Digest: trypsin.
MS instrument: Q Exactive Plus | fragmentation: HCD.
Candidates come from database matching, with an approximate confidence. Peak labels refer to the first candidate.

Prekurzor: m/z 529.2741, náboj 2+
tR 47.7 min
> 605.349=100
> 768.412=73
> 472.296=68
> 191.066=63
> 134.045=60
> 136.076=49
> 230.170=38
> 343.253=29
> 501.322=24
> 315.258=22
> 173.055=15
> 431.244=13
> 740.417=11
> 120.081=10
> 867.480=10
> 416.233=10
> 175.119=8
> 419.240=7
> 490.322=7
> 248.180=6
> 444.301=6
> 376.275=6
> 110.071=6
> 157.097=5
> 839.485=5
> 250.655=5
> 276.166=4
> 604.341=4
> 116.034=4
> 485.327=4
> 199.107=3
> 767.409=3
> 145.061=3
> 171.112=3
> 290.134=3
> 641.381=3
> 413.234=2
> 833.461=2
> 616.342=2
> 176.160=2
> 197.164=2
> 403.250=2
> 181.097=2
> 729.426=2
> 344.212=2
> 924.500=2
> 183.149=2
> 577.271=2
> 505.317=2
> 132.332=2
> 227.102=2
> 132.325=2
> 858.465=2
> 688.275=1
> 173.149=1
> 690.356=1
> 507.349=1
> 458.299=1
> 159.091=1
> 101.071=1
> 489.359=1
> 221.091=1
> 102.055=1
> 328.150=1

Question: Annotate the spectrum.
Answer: 116.034 is y1-H2O; 120.081 is imm. F; 134.045 is y1; 136.076 is imm. Y; 157.097 is int VG; 173.055 is y2-H2O; 191.066 is y2; 230.170 is tag ion; 290.134 is y3; 315.258 is a1; 343.253 is b1; 490.322 is b2; 605.349 is b3; 740.417 is a4; 768.412 is b4; 839.485 is a5; 867.480 is b5; 924.500 is b6

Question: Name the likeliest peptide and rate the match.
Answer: [TMT6plex]-LFDYVGD
Match confidence: confident, 98%
Also possible: -

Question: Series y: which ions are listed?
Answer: y1, y2 and y3.

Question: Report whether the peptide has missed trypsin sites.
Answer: Zero missed sites.

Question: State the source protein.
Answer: Pyruvate:ferredoxin oxidoreductase (nifJ, A0ABX6NC80), residues 260 to 266.